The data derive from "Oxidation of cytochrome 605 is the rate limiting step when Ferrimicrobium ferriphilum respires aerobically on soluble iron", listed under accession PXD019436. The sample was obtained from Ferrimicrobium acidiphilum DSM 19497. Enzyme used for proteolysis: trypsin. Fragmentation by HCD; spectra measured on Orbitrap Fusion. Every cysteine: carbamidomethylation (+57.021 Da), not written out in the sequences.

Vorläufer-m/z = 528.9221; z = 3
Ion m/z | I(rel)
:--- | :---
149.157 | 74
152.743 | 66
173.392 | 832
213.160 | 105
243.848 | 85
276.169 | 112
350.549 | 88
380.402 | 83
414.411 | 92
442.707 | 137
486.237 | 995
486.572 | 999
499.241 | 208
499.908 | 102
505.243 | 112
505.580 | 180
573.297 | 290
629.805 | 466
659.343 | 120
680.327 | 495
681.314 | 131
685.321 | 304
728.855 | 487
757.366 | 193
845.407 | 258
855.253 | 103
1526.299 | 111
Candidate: AGPTNNWRDPAETR
Chance of being right: 0.90
Close rivals: n/a
Mods: none; Monoisotopic mass: 1583.7441 Da; Precursor mass error: +0.3 ppm; Bonds covered: 6 of 13; Organism: Ferrimicrobium acidiphilum; Termini: one end was not made by the enzyme
Fragment matches:
  276.169 y2
  486.237 y12^3+
  486.572 y12^3+ M+1
  505.243 y13^3+
  505.580 y13^3+ M+1
  573.297 y5
  629.805 y10^2+
  680.327 y11^2+
  728.855 y12^2+
  757.366 y13^2+